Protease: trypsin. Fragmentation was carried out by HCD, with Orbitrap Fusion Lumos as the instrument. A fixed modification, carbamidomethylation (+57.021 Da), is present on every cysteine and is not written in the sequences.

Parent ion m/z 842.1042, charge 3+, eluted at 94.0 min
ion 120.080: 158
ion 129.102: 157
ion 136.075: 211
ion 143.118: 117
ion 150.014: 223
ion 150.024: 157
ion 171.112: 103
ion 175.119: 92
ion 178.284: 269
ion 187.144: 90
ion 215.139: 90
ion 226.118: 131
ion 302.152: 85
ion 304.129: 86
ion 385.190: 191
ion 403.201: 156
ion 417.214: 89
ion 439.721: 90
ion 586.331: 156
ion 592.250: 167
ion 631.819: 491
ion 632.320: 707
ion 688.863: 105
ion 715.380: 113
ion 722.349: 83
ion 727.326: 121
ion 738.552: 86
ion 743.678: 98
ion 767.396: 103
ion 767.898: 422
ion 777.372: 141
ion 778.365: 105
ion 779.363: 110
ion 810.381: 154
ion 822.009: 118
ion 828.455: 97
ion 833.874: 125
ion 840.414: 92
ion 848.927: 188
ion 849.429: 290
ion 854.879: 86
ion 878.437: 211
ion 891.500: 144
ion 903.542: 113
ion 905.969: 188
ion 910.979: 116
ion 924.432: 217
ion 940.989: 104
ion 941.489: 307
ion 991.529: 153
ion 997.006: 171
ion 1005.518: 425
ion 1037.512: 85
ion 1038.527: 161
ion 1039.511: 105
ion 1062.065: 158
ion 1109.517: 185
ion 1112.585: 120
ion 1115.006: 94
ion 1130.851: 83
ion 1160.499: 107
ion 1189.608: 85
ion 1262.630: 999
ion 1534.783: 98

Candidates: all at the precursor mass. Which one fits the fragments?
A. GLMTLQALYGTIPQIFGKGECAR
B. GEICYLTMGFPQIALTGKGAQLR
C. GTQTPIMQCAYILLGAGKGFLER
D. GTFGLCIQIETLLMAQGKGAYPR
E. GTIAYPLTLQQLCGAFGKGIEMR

It's A: GLMTLQALYGTIPQIFGKGECAR. b and y ions with a match: 15 for A, 1 for B, 1 for C, 3 for D and 1 for E.

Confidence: 0.99
Peak identities: [(175.12, "y1"), (592.25, "y5"), (777.37, "y7"), (924.43, "y8"), (1037.51, "y9"), (1262.63, "y11"), (631.82, "y11++"), (767.40, "y14++"), (848.93, "y15++"), (940.99, "y17++"), (171.11, "b2"), (302.15, "b3"), (403.20, "b4"), (715.38, "b7"), (991.53, "b9"), (840.41, "y15-NH3++"), (385.19, "b4-H2O"), (143.12, "a2"), (120.08, "imm F"), (136.08, "imm Y"), (632.32, "y11++ M+1"), (849.43, "y15++ M+1")]